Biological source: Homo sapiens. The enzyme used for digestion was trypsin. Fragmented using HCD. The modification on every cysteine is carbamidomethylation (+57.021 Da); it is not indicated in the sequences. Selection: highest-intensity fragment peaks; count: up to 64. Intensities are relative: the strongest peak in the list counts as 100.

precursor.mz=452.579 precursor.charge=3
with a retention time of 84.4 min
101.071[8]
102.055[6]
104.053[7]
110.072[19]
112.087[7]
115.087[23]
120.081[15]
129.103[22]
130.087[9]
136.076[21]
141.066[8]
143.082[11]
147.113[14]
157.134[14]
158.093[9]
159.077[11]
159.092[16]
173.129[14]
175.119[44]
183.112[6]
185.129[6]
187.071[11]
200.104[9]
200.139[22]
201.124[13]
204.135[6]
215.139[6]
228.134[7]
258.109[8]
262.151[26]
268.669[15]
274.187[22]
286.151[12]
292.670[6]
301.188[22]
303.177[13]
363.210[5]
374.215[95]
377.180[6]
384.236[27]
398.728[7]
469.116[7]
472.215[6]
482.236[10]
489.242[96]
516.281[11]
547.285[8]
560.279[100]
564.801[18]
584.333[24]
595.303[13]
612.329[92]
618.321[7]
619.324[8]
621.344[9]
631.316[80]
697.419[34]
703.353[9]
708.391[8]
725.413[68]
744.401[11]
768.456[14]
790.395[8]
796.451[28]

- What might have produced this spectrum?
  {"NLRPMLAADAQR": "near certain"}

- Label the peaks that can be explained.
  101.071 [Q immonium] | 104.053 [M immonium] | 112.087 [R-NH3 immonium] | 115.087 [int. AA-CO] | 143.082 [int. AA] | 157.134 [int. LA-CO] | 158.093 [y1-NH3] | 159.077 [int. AD-CO] | 175.119 [y1] | 185.129 [int. LA] | 187.071 [int. AD] | 200.104 [int. AQ] | 200.139 [a2] | 228.134 [b2] | 258.109 [int. AAD] | 286.151 [y2-NH3] | 303.177 [y2] | 363.210 [b6²⁺] | 374.215 [y3] | 384.236 [b3] | 398.728 [b7²⁺] | 472.215 [y4-NH3] | 489.242 [y4] | 560.279 [y5] | 564.801 [y10²⁺] | 584.333 [a5] | 595.303 [b5-NH3] | 612.329 [b5] | 621.344 [y11²⁺] | 631.316 [y6] | 697.419 [a6] | 708.391 [b6-NH3] | 725.413 [b6] | 744.401 [y7] | 768.456 [a7] | 796.451 [b7]